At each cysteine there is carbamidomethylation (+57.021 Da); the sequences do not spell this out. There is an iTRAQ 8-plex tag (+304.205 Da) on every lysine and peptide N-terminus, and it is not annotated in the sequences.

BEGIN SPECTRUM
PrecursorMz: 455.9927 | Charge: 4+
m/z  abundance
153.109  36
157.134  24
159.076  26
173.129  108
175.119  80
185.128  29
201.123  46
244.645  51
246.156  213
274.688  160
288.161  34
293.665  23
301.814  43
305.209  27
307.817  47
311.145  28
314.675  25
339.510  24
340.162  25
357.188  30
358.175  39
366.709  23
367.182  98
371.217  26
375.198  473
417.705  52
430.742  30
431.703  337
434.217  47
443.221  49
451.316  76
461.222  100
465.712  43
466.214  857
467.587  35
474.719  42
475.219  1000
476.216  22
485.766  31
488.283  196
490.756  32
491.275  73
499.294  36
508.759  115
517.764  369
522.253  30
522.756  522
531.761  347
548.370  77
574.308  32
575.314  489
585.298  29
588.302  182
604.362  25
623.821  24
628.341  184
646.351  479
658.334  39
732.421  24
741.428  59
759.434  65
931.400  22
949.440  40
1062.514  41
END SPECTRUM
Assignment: GHSM[Oxidation]ESILASIEAR
Certainty: 99%
Modified residues: oxidation on M4 | Chemical formula: C69[13C]7H129N22[15N]O26S | Calculated monoisotopic mass: 1819.9405 Da | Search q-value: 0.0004 | Protein match: Phosphoribulokinase (Prk, B5Y5F0) | Neutral mass: 1819.942 Da | Order not fixed by the main ion series: G1-H2
Peak assignments: 157.134 int LA-28, 159.076 int AS, 173.129 int SI-28, 175.119 y1, 185.128 int LA, 201.123 int SI, 244.645 y4(2+), 246.156 y2, 288.161 y5(2+), 293.665 b3(2+), 314.675 y6-18(2+), 357.188 y3-18, 358.175 y3-17, 367.182 b4(2+), 371.217 y7-18(2+), 375.198 y3, 431.703 b5(2+), 466.214 b6-18(2+), 475.219 b6(2+), 488.283 y4, 499.294 b2, 522.756 b7-18(2+), 531.761 b7(2+), 575.314 y5, 588.302 b8(2+), 623.821 b9(2+), 628.341 y6-18, 646.351 y6, 658.334 b10-18(2+), 741.428 y7-18, 759.434 y7, 949.440 b6, 1062.514 b7

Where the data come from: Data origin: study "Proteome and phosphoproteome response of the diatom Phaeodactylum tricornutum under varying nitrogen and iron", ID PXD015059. The sample material stems from Phaeodactylum tricornutum. Protease: trypsin. Instrument = LTQ Orbitrap Velos.